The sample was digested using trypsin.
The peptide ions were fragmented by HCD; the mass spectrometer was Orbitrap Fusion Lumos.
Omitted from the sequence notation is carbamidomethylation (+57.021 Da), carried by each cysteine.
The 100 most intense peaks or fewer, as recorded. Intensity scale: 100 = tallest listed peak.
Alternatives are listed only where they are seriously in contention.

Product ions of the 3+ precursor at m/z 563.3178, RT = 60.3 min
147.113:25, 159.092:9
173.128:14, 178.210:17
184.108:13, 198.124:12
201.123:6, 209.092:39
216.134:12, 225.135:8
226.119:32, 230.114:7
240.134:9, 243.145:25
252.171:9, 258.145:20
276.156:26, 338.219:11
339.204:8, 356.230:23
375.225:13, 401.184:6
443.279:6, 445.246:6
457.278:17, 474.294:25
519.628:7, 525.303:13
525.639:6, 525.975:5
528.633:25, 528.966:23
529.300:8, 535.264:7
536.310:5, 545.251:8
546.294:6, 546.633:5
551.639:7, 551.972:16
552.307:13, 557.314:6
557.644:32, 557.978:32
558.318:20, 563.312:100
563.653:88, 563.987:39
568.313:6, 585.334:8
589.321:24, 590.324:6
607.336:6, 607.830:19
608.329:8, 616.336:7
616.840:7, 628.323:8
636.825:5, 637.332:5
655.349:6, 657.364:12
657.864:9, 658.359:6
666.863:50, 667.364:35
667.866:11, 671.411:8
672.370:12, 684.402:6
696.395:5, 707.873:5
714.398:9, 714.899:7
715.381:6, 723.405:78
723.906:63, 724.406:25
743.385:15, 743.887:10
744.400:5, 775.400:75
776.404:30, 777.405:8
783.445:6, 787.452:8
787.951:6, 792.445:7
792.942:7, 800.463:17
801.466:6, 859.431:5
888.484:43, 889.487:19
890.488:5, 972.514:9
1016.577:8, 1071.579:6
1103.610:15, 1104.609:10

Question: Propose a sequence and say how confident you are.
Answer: NKLTQSKIWDVVEK, 99%

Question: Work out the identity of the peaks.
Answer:
* 147.113 = y_1
* 276.156 = y_2
* 375.225 = y_3
* 474.294 = y_4
* 589.321 = y_5
* 775.400 = y_6
* 888.484 = y_7
* 1016.577 = y_8
* 1103.610 = y_9
* 616.336 = y_10 2+
* 666.863 = y_11 2+
* 723.405 = y_12 2+
* 787.452 = y_13 2+
* 525.303 = y_13 3+
* 243.145 = b_2
* 356.230 = b_3
* 457.278 = b_4
* 585.334 = b_5
* 672.370 = b_6
* 800.463 = b_7
* 607.830 = b_10 2+
* 657.364 = b_11 2+
* 258.145 = y_2-H2O
* 607.336 = y_10-H2O 2+
* 714.398 = y_12-H2O 2+
* 225.135 = b_2-H2O
* 226.119 = b_2-NH3
* 338.219 = b_3-H2O
* 339.204 = b_3-NH3
* 568.313 = b_5-NH3
* 655.349 = b_6-NH3
* 557.314 = p-H2O 3+
* 557.644 = p-NH3 3+
* 198.124 = internal SK-H2O
* 216.134 = internal SK
* 230.114 = internal TQ
* 401.184 = internal WDV
* 159.092 = immonium W
* 525.639 = y_13 3+ M+1
* 525.975 = y_13 3+ M+2
* 557.978 = p-NH3 3+ M+1
* 558.318 = p-NH3 3+ M+2
* 590.324 = y_5 M+1
* 608.329 = b_10 2+ M+1
* 616.840 = y_10 2+ M+1
* 657.864 = b_11 2+ M+1
* 667.364 = y_11 2+ M+1
* 667.866 = y_11 2+ M+2
* 714.899 = y_12-H2O 2+ M+1
* 723.906 = y_12 2+ M+1
* 724.406 = y_12 2+ M+2
* 776.404 = y_6 M+1
* 777.405 = y_6 M+2
* 787.951 = y_13 2+ M+1
* 801.466 = b_7 M+1
* 889.487 = y_7 M+1
* 890.488 = y_7 M+2
* 1104.609 = y_9 M+1